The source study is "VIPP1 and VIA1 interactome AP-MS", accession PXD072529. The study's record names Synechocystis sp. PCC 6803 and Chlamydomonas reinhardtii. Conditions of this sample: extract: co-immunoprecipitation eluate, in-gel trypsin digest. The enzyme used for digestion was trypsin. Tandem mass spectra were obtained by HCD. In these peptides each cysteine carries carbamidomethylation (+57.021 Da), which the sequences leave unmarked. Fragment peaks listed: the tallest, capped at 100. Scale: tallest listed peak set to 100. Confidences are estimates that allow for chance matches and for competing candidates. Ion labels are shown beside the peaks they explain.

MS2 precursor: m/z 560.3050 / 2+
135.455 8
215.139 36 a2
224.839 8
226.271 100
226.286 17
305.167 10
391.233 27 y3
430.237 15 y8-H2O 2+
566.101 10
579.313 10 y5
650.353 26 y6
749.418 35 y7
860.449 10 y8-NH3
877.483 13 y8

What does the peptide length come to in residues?
10 residues.

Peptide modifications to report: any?
No, none.

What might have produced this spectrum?
LEQVASTPFK, 0.99

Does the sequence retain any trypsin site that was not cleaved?
No missed sites.

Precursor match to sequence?
Error -1.5 ppm vs. calculated m/z 560.3059.

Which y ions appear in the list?
y3, y5, y6, y7 and y8.

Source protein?
asparagine--tRNA ligase (CHLRE_03g193800v5, A0A2K3DYJ4, Chlamydomonas reinhardtii), residues 330 to 339.